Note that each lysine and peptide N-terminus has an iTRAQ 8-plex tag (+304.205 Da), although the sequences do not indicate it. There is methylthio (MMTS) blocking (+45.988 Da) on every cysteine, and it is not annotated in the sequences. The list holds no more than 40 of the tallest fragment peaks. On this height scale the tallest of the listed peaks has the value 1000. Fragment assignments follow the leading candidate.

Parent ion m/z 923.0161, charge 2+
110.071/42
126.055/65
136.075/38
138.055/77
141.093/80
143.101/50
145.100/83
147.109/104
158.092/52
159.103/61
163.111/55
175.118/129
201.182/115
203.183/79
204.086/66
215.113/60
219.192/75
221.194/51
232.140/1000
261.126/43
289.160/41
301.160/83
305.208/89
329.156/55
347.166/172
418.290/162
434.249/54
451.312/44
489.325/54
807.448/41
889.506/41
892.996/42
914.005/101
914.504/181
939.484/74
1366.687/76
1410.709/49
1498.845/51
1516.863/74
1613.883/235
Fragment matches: 158.092 = y1-17; 175.118 = y1; 215.113 = y2-17; 232.140 = y2; 329.156 = y3-18; 347.166 = y3; 418.290 = b1; 489.325 = b2; 807.448 = b12(2+); 889.506 = b5-17; 914.005 = precursor-18(2+); 914.504 = precursor-17(2+); 939.484 = y9; 1410.709 = y13-17; 1498.845 = b11; 1613.883 = b12
Leading candidate: IANFRPVGPLEN[+0.9840]GR
ID confidence: fairly confident, 85%
Formula: C75[13C]7H133N24[15N]O23 | Theoretical neutral mass: 1844.0211 Da | Error: -1.9 ppm | Cleavages seen: 6 of 13 | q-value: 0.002 | Neutral mass: 1844.018 Da | Residues the ladder does not order: N3-R5, P6-E11

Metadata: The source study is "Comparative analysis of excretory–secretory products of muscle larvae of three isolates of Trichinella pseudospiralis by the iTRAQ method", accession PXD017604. The sample is from Trichinella pseudospiralis. Excretory-secretory products of muscle larvae from three geographic isolates of Trichinella pseudospiralis (Russia, USA, Australia) were compared by iTRAQ-based quantitative proteomics. Each isolate was labelled with two iTRAQ channels, and all six were pooled, so every run holds all isolates. Sample conditions: material: excretory-secretory products of muscle larvae; time: muscle larva stage; isolates mixed: USA, Australia, Russia (2 channels each). Proteolytic enzyme: trypsin. Mass spectrometer: Q Exactive.